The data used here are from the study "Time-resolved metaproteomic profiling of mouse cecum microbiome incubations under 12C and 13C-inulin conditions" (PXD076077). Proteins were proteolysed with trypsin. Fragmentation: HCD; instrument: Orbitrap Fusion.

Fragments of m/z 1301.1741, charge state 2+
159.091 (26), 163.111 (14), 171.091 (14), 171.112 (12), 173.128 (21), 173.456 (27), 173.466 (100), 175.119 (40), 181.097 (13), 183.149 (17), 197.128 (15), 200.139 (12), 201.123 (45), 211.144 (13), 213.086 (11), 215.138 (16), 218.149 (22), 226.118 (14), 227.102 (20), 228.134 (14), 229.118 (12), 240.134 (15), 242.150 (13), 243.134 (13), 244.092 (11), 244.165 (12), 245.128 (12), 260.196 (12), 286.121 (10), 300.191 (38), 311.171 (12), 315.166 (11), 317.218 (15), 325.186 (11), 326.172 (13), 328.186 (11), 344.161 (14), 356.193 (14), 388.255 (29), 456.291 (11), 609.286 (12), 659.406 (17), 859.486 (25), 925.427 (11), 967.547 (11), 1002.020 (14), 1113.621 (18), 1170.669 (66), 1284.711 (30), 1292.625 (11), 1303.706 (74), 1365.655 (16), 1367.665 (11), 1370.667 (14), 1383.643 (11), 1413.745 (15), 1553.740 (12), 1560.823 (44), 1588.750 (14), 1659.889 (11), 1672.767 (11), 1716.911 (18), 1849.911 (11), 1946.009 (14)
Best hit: TVVWNGPMGVFENPTLAEGTIAVAK
Confidence: very high
Modified residues: none; Chemical formula: C118H185N29O35S; Calculated monoisotopic mass: 2600.3309 Da; Mass error: +1.1 ppm; Matched intensity: 38%; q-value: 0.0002; Observed mass: 2600.334 Da
What each peak is: {"218.149": "y2+", "317.218": "y3+", "388.255": "y4+", "659.406": "y7+", "859.486": "y9+", "1170.669": "y12+", "1284.711": "y13+", "1413.745": "y14+", "1560.823": "y15+", "1659.889": "y16+", "1716.911": "y17+", "201.123": "b2+", "300.191": "b3+", "200.139": "y2-H2O+", "925.427": "b9-NH3+", "173.128": "a2+", "242.150": "internal AVA", "286.121": "internal GPM", "159.091": "imm W"}